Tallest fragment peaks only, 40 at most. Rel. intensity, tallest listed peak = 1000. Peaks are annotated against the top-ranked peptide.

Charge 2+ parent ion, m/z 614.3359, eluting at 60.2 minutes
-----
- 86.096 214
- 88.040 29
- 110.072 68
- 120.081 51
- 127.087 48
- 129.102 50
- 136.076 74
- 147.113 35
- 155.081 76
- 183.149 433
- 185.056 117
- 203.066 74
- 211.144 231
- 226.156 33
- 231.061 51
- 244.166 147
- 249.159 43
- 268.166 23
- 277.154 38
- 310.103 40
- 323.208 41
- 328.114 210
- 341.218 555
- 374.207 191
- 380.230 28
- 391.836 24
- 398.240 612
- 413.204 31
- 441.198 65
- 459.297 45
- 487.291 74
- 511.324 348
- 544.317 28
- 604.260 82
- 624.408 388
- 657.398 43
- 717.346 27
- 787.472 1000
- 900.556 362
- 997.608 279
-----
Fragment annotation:
* 147.113 = y1 +K
* 244.166 = y2 +P
* 341.218 = y3 +P
* 398.240 = y4 +G
* 511.324 = y5 +I
* 624.408 = y6 +I
* 787.472 = y7 +Y
* 900.556 = y8 +L
* 997.608 = y9 +P
* 231.061 = b2 +DD
* 328.114 = b3 +P
* 441.198 = b4 +L
* 604.260 = b5 +Y
* 717.346 = b6 +I
* 129.102 = y1-18
* 226.156 = y2-18
* 323.208 = y3-18
* 380.230 = y4-18
* 310.103 = b3-18
* 88.040 = a1
* 203.066 = a2
* 413.204 = a4
* 127.087 = internal GP-28
* 155.081 = internal GP
* 183.149 = internal PL-28
* 211.144 = internal PL
* 249.159 = internal LY-28
* 268.166 = internal IGP
* 277.154 = internal LY
* 374.207 = internal PLY
* 487.291 = internal PLYI
* 657.398 = internal PLYIIG
* 86.096 = immonium L/I
* 136.076 = immonium Y
Candidates, best first:
1. DDPLYIIGPPK [near certain]
Molecular formula: C58H90N12O17 | Monoisotopic mass: 1226.6547 Da | Precursor error: +2.1 ppm | Explained intensity: 95% | Protein: Ribonuclease Z (rnz, A0AAE6IW99) | Residues: 84-94 | Stretches of unproven order: none

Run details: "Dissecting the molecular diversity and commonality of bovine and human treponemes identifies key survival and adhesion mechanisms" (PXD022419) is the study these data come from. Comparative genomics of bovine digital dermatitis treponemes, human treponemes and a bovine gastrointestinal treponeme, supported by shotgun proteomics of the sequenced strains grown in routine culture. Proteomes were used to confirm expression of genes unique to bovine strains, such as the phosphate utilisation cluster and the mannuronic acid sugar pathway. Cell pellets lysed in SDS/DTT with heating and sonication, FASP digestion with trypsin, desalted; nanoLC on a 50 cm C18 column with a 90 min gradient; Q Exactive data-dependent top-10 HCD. Protease: trypsin. Instrument used: Q Exactive.